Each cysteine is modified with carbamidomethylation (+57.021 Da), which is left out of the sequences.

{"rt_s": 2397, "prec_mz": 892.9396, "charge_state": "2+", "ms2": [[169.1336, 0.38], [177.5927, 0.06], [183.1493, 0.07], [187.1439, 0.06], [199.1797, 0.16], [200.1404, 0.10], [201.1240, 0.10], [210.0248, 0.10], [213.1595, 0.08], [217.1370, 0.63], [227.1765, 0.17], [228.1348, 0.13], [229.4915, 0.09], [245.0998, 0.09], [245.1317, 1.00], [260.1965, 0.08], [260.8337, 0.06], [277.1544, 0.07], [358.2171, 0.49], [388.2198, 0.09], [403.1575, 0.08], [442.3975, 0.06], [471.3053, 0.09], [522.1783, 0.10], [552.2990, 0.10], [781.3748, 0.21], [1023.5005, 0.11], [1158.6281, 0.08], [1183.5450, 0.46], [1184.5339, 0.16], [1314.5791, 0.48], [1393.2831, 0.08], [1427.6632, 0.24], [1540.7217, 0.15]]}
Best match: LMLLMCEINDEYIK, 99%
Mods: only the fixed ones | Elemental formula: C78H129N17O24S3 | Monoisotopic mass: 1783.8559 Da | Precursor mass error: +4.9 ppm | Share of listed intensity explained: 73% | Cleavages seen: 8 of 13 | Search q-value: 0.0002 | Neutral mass: 1783.865 Da | Stretches of unproven order: L1-M2, E7-I8, N9-D10, E11-Y12, I13-K14
Peak annotations: 199.1797: int(LL-CO); 200.1404: int(IN-CO); 217.1370: a2+; 227.1765: int(LL); 228.1348: int(IN); 245.1317: b2+; 260.1965: y2+; 277.1544: int(YI); 358.2171: b3+; 471.3053: b4+; 552.2990: y4+; 781.3748: y6+; 1023.5005: y8+; 1183.5450: y9+; 1314.5791: y10+; 1427.6632: y11+; 1540.7217: y12+

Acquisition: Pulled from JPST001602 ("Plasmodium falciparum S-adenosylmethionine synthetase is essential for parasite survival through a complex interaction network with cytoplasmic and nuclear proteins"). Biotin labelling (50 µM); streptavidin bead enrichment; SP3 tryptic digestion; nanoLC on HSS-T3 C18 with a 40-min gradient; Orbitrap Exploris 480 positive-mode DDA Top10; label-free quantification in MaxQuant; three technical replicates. Sample details: organism: Plasmodium falciparum; strain: NF54; extract: streptavidin pull-down of biotinylated proteins; method: nanoLC-MS/MS Orbitrap Exploris 480 DDA positive mode. The proteins were cleaved with trypsin. Frag. method: HCD.